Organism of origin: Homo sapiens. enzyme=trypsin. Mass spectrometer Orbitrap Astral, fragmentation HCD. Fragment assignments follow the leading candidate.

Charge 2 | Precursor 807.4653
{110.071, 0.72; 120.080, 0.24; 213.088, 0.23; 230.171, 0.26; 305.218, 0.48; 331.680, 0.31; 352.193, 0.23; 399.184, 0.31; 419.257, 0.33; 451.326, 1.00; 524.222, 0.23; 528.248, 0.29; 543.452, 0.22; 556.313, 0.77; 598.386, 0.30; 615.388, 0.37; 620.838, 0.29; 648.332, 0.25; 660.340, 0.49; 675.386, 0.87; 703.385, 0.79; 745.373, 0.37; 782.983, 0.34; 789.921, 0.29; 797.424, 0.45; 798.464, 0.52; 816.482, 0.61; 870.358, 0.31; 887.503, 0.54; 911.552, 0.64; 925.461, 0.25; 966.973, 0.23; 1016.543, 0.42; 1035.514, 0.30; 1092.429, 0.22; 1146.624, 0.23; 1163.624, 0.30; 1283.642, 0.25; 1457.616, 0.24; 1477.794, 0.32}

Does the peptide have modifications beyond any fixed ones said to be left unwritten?
Yes, modified as follows: a TMTpro tag on the N-terminus and a TMTpro tag on K8.

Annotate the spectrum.
mz,ion
451.326,y1
598.386,y2
798.464,y4
911.552,y5
419.257,b1
556.313,b2
703.385,b3
816.482,b4
887.503,b5
1016.543,b6
1163.624,b7
675.386,a3
110.071,immonium H
120.080,immonium F

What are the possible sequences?
(tmtpro)-NHFIAEFK(tmtpro), probability 0.99

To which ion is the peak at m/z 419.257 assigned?
That peak, m/z 419.257, is b1: the first residue (N), charge 1+.

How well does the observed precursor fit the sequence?
From the calculated m/z, 807.4684, an error of -3.8 ppm follows.